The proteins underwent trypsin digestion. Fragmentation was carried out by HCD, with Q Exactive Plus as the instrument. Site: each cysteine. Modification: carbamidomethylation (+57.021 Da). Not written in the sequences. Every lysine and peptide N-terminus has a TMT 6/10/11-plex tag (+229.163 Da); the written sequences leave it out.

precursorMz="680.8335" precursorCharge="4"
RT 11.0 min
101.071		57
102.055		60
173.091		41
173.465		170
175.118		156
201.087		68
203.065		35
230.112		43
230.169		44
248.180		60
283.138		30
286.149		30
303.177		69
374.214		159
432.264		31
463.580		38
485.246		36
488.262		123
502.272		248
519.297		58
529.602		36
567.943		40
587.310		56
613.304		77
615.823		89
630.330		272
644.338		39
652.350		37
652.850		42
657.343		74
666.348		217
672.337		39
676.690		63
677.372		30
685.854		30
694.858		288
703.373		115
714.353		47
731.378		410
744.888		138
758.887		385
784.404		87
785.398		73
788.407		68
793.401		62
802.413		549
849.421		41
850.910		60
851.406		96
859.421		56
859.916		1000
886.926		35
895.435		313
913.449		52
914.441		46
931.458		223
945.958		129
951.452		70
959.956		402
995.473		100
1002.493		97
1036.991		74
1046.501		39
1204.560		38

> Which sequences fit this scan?
TTSWNRPTGTGQSDAEATQQAQR
Match probability: 99%
Lower-ranked matches: none close

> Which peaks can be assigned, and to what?
m/z 101.07: Q immonium
m/z 102.06: E immonium
m/z 173.09: int(AT)
m/z 175.12: y1
m/z 201.09: int(AE)
m/z 203.07: int(SD)
m/z 230.11: int(TQ)
m/z 230.17: tag ion
m/z 286.15: y2-NH3
m/z 303.18: y2
m/z 374.21: y3
m/z 432.26: b2
m/z 485.25: y4-NH3
m/z 488.26: b6++
m/z 502.27: y4
m/z 519.30: b3
m/z 587.31: b8++
m/z 613.30: y5-NH3
m/z 615.82: b9++
m/z 630.33: y5
m/z 657.34: b10-H2O++
m/z 666.35: b10++
m/z 685.85: b11-H2O++
m/z 694.86: b11++
m/z 714.35: y6-NH3
m/z 731.38: y6
m/z 758.89: b12++
m/z 784.40: y7-H2O
m/z 793.40: b13-H2O++
m/z 802.41: y7
m/z 850.91: b14-H2O++
m/z 851.41: b14-NH3++
m/z 859.92: b14++
m/z 886.93: b15-NH3++
m/z 895.44: b15++
m/z 913.45: y8-H2O
m/z 931.46: y8
m/z 951.45: y18++
m/z 959.96: b16++
m/z 995.47: b17++
m/z 1002.49: y9
m/z 1036.99: b18-H2O++
m/z 1204.56: y11

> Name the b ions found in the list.
b2, b3, b6, b8, b9, b10, b11, b12, b14, b15, b16 and b17.

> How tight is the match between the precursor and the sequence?
The calculated m/z equals 680.8351; accordingly, the error equals -2.3 ppm.

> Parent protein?
E3 ubiquitin-protein ligase RSP5 (RSP5, G0S9J5, Chaetomium thermophilum), residues 272 to 294.

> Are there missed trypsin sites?
None present.